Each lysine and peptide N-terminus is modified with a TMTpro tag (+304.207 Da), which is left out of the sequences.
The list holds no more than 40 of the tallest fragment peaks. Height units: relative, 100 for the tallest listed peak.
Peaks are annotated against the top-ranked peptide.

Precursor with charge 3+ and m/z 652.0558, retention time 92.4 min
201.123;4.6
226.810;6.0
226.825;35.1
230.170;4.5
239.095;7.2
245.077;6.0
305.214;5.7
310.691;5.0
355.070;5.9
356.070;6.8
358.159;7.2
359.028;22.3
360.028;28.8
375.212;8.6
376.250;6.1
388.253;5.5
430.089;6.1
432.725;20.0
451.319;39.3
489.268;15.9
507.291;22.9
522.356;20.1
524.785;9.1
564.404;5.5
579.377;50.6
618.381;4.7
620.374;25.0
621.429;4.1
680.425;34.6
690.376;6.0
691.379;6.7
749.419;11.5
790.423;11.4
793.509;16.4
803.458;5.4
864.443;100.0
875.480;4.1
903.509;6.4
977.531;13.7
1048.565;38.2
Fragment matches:
* 864.443 = b5
* 579.377 = y3
* 451.319 = y1
* 1048.565 = b7
* 680.425 = y4
* 620.374 = b3
* 507.291 = b2
* 522.356 = y2
* 793.509 = y5
* 977.531 = b6
* 749.419 = b4
* 358.159 = internal LED
* 376.250 = b1
* 245.077 = internal ED
* 305.214 = intact tag
* 388.253 = y5-H2O^2
Candidates:
1) AMLEDIAILTGAK [confident, 99%]
Mods: only the fixed ones | Formula: C75[13C]14H154N16[15N]4O25S | Share of listed intensity explained: 63% | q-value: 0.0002 | Protein's organism: Bdellovibrio bacteriovorus | Observed mass: 1953.146 Da

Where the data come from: In terms of species, the sample is from Bdellovibrio bacteriovorus HD100. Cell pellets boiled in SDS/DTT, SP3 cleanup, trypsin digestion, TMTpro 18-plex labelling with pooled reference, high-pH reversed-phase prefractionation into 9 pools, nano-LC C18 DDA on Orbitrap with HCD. Recorded for this sample: strain: HD100 and K-12 MG1655; material: cell pellet; genotype: wild type; medium: Ca/HEPES buffer. Proteolysis was carried out with trypsin. The experiment used Orbitrap Fusion Lumos as its mass spectrometer.